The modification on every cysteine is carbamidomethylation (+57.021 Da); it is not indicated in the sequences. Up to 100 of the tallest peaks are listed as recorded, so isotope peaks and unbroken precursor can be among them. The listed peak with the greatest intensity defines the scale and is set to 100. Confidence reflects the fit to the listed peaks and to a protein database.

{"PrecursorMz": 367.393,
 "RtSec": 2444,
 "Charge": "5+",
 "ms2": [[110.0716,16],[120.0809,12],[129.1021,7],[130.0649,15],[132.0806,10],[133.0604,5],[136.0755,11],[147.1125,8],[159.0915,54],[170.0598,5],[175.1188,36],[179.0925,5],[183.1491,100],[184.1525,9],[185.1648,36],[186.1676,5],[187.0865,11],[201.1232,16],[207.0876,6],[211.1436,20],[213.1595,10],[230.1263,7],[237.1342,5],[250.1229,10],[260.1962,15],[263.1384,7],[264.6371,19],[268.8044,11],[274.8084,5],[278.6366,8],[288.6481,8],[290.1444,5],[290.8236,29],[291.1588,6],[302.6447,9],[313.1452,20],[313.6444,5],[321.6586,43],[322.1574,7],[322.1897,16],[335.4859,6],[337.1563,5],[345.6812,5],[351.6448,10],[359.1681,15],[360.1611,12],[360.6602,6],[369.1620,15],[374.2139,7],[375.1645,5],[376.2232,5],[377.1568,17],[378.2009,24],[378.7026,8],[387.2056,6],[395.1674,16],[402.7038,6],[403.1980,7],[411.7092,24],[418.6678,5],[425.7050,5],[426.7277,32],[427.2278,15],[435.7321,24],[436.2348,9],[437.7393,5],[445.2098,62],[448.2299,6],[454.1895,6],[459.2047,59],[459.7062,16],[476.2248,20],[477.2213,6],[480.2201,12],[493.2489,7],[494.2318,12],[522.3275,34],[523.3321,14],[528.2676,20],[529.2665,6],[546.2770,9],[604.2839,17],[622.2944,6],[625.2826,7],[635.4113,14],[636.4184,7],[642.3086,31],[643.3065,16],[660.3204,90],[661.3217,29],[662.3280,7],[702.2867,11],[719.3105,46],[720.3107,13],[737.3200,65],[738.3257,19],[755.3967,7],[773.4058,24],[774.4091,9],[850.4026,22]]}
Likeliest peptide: EQHVQDIIPINSHFR
Reliability: confident
Could also be: none in contention
Elemental formula: C81H125N25O24 | Calculated mass: 1831.9329 Da | Source protein: Inositol polyphosphate 5-phosphatase OCRL (OCRL, Q01968) | Location: 49-63 | Measured neutral mass: 1831.929 Da | Residues the ladder does not order: E1-H3
Marked peaks: 110.0716 Imm-H | 120.0809 Imm-F | 175.1188 y1 | 183.1491 int. IP-CO | 184.1525 int. IP-CO M+1 | 211.1436 int. IP | 230.1263 y3 2+ | 237.1342 int. HV | 264.6371 y4-H2O 2+ | 290.8236 y7 3+ | 291.1588 y7 3+ M+1 | 302.6447 b5-H2O 2+ | 321.6586 y5-H2O 2+ | 322.1574 y5-H2O 2+ M+1 | 322.1897 y2 | 360.1611 b6-H2O 2+ | 360.6602 b6-H2O 2+ M+1 | 369.1620 b6 2+ | 377.1568 b3-H2O | 378.2009 y6-H2O 2+ | 378.7026 y6-H2O 2+ M+1 | 387.2056 y6 2+ | 395.1674 b3 | 425.7050 b7 2+ | 426.7277 y7-H2O 2+ | 427.2278 y7-H2O 2+ M+1 | 435.7321 y7 2+ | 436.2348 y7 2+ M+1 | 476.2248 b4-H2O | 480.2201 int. HVQD | 493.2489 int. QHVQ | 494.2318 b4 | 528.2676 y4-H2O | 529.2665 y4-H2O M+1 | 546.2770 y4 | 604.2839 b5-H2O | 622.2944 b5 | 642.3086 y5-H2O | 643.3065 y5-H2O M+1 | 660.3204 y5 | 661.3217 y5 M+1 | 662.3280 y5 M+2 | 719.3105 b6-H2O | 720.3107 b6-H2O M+1 | 737.3200 b6 | 738.3257 b6 M+1 | 755.3967 y6-H2O | 773.4058 y6 | 774.4091 y6 M+1 | 850.4026 b7

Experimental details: organism=Homo sapiens. The enzyme used for digestion was trypsin. Peptide fragmentation: HCD.